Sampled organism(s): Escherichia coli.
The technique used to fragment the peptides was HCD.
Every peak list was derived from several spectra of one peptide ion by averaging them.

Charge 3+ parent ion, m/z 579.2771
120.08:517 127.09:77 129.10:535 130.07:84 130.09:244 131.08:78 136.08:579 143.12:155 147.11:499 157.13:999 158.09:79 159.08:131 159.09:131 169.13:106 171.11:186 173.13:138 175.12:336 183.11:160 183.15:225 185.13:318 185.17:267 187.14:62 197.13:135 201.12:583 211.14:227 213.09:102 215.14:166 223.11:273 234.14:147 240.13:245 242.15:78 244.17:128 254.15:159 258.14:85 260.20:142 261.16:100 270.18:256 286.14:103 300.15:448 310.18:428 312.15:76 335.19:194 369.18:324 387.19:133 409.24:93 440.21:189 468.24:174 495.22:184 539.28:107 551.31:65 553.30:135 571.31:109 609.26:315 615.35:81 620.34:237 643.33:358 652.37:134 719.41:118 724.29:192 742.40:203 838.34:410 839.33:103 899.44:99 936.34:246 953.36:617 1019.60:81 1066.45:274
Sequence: AIDIGTVIDNDNC(+57.02)TSK (prob. 99%)
Mods: carbamidomethylation on C13; Calculated monoisotopic mass: 1734.8094 Da; Bond coverage: 12 of 15
Fragment ions: y1-H2O at 129.10; y1-NH3 at 130.09; y1 at 147.11; a2 at 157.13; y3-H2O(2+) at 159.09; b2 at 185.13; y2 at 234.14; int. GTV-H2O at 240.13; int. GTV at 258.14; int. DIG at 286.14; b3 at 300.15; y3 at 335.19; int. DIGT at 387.19; y4 at 495.22; b6-H2O at 553.30; b6 at 571.31; y5 at 609.26; b7-H2O at 652.37; y6 at 724.29; y7 at 838.34; y7 iso1 at 839.33; y8-NH3 at 936.34; y8 at 953.36; y9 at 1066.45